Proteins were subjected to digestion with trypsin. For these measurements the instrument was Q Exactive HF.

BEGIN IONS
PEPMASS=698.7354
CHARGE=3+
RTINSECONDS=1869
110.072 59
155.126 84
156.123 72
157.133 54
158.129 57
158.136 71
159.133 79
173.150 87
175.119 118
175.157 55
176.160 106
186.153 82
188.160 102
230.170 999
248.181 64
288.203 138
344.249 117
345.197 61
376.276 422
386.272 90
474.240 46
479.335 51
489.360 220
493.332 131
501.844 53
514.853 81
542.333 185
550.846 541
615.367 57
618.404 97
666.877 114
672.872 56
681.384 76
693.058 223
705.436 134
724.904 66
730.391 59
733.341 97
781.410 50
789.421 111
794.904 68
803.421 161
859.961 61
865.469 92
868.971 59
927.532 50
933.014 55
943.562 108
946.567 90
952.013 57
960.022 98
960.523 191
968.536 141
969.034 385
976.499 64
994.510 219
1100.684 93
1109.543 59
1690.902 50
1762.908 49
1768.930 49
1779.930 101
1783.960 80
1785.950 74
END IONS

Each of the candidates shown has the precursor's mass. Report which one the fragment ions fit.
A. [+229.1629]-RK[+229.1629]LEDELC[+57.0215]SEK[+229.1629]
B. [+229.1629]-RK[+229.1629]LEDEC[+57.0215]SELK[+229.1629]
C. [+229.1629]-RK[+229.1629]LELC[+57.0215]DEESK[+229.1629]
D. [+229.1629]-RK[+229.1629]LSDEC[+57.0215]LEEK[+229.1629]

B
b and y ions matched to peaks: 10 for A, 14 for B, 5 for C and 3 for D.

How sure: very high
Marked peaks:
376.28 y(1)
489.36 y(2)
618.40 y(3)
705.44 y(4)
865.47 y(5)
994.51 y(6)
1109.54 y(7)
386.27 b(1)
493.33 b(4) 2+
1100.68 b(5)
550.85 b(5) 2+
615.37 b(6) 2+
803.42 b(9) 2+
859.96 b(10) 2+
976.50 y(6)-H2O
1690.90 y(10)-H2O
542.33 b(5)-NH3 2+
730.39 b(8)-NH3 2+
794.90 b(9)-NH3 2+
693.06 precursor-NH3 3+
230.17 whole tag